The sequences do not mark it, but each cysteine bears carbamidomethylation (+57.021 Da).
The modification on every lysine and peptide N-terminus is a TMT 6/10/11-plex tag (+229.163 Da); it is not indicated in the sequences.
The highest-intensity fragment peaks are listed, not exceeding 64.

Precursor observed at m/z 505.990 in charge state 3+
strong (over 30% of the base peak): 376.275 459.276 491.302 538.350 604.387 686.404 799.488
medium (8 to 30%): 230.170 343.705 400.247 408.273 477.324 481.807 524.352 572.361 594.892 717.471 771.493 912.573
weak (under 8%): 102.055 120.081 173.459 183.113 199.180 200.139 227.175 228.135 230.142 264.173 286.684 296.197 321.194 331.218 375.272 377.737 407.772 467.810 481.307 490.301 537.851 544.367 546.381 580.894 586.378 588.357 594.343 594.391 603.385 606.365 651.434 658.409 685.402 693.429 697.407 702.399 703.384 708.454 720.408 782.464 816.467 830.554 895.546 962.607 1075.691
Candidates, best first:
1. TQLNLLLDK	99%
Chemical formula: C63[13C]8H124N14[15N]2O19
Share of listed intensity explained: 68%
Backbone bonds with an ion: 8 of 8
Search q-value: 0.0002
Source protein: Unconventional myosin-VI (MYO6, Q9UM54)
Residues: 649-657
Measured neutral mass: 1514.948 Da
Stretches of unproven order: none
Assignments:
y1	376.275
y2	491.302
y3	604.387
y4	717.471
y5	830.554
b1	331.218
b2	459.276
b3	572.361
b4	686.404
b5	799.488
b6	912.573
y3-H2O	586.378
b5-NH3	782.464
b6-NH3	895.546
a3	544.367
a4	658.409
a5	771.493
internal-LL-CO	199.180
internal-LN-CO	200.139
internal-LL	227.175
internal-LN	228.135
tag ion	230.170

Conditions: This one is from Homo sapiens. Experimental condition: material: sperm from semen; clinical group: normal. The digestion used trypsin. Instrument used: Orbitrap Fusion. Fragmentation used: HCD.